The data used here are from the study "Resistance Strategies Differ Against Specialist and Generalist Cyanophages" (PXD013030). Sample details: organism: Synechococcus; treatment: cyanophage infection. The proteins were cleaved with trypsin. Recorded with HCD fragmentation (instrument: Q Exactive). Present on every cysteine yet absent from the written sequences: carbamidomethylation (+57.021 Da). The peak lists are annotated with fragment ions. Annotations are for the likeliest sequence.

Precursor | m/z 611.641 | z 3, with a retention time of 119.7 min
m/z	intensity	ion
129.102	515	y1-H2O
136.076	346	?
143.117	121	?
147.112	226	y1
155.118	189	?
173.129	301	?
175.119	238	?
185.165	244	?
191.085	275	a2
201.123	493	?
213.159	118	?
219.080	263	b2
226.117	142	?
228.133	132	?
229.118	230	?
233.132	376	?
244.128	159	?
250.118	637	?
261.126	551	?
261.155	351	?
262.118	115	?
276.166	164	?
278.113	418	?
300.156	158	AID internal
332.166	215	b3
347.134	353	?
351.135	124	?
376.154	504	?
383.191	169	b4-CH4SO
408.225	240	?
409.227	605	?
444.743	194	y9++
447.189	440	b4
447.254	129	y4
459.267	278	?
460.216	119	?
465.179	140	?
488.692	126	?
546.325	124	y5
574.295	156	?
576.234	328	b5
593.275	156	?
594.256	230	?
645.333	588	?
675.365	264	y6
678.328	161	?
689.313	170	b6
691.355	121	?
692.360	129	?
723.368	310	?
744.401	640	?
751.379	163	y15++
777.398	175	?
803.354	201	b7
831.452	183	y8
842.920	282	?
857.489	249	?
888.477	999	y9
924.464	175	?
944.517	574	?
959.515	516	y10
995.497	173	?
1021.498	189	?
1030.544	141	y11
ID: M(ox)AIDEINAAGGVEVDGKK [confident]
Chemical formula: C76H129N21O29S
Monoisotopic mass: 1831.8986 Da
Intensity explained: 32%
Bond coverage: 13 of 17
Measured neutral mass: 1831.901 Da
Order taken from the database: M1-A2, G11-V12, D15-K17